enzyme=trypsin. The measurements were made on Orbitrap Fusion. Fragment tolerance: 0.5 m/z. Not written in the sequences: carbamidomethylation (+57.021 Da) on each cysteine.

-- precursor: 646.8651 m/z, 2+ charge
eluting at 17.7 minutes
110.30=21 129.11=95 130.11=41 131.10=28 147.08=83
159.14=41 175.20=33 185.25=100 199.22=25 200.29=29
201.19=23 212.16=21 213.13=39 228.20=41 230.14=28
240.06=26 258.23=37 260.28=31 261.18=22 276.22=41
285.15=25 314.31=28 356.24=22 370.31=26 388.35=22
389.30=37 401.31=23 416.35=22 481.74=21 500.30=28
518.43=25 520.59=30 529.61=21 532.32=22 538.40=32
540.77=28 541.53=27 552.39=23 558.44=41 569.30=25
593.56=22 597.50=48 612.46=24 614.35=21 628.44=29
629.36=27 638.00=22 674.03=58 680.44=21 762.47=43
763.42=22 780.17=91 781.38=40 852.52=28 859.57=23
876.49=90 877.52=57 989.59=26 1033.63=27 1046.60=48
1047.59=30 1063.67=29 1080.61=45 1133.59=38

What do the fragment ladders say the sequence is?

Precursor (2+) at m/z 646.8651: neutral mass 1291.716 Da.

y series (read from the C-terminus; start 19.018, water plus a proton):
y1 147.08: +128.06 = K/Q
y2 260.28: +113.20 = L/I
y3 389.30: +129.02 = E
y4 552.39: +163.09 = Y
y5 680.44: +128.05 = K/Q
y7 852.52: +172.08 = possibly A + T, or D + G
y9 1080.61: +228.09 = possibly D + L/I, or E + V, or M + P, or N + N
End of the y ladder to MH+: 212.11 = possibly D + P, or L/I + V

Series: b; read from: N-terminus; start: a proton (1.007):
b2 213.13: +212.12 = possibly D + P, or L/I + V
b? 1033.63: +820.50 = a gap (residues unknown)
End of the b ladder to MH+ - H2O: 241.08 = possibly K/Q + L/I

Putting the steps together: {212.12}{228.09}{172.08}(K/Q)YEL(K/Q). This is not a full sequence. L is written for L/I.

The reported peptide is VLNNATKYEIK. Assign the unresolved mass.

- VL: calculated 212.152, observed 212.12
- NN: calculated 228.086, observed 228.09
- AT: calculated 172.085, observed 172.08
The peptide's calculated mass is 1291.714 Da.

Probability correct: 0.99
Ion assignments: 147.08 (y1), 260.28 (y2), 389.30 (y3), 552.39 (y4), 680.44 (y5), 852.52 (y7), 1080.61 (y9), 540.77 (y9^2), 597.50 (y10^2), 213.13 (b2), 1033.63 (b9), 129.11 (y1-18), 185.25 (a2), 638.00 (prec-18^2)